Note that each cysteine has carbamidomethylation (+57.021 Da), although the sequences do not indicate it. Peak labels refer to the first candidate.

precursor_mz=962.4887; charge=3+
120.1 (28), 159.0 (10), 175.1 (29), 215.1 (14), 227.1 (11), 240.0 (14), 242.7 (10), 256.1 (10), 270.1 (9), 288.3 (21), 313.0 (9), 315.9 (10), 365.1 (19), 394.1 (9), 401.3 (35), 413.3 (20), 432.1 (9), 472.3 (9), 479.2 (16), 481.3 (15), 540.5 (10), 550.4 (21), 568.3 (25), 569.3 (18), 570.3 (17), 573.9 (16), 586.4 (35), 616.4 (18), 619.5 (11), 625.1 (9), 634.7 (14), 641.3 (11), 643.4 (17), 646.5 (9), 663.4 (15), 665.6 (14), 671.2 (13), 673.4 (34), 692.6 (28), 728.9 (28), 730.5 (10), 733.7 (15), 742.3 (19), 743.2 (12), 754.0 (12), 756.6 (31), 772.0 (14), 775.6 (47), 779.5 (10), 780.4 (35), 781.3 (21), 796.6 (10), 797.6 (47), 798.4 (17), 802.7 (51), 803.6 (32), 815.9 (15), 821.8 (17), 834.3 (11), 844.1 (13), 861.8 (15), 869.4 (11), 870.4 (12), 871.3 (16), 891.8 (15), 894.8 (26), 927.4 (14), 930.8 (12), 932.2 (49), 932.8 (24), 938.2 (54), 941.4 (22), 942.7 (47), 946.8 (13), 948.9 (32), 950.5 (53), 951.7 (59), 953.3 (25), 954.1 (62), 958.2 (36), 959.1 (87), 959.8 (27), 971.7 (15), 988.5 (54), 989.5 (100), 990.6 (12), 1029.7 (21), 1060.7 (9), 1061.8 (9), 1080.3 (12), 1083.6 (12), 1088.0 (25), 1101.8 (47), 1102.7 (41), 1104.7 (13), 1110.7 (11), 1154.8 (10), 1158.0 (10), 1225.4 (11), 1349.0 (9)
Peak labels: immonium F 120.1, immonium W 159.0, y1 or a2 175.1, y2 288.3, y3 401.3, y4 472.3, b6-NH3 or y5-H2O 568.3, y5 586.4, y6 673.4, b8-NH3 780.4, b8-NH3+i 781.3, b8 797.6, b8+i 798.4, y7 802.7, y7+i 803.6, y8 988.5, y9-H2O 1083.6, y9 1101.8, y9+i 1102.7
Best match: AMNPNGLVPTLEEDGFVLWESNAILR
Confidence: highly likely, 90%
Alternative assignments: -
Modifications: none | Chemical formula: C129H201N33O40S | Precursor mass error: +0.5 ppm | Explained intensity: 26% | Bond coverage: 9 of 25 | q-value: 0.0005 | Observed mass: 2884.444 Da | Stretches of unproven order: A1-V8, P9-V17, L25-R26

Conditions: The biological material was derived from Methylorubrum extorquens PA1. The sample: strain: PA1; material: bacterial cells. The peptides come from proteins digested with trypsin. Acquisition: HCD on Orbitrap Fusion. Fragment m/z values are accurate only to about 0.5.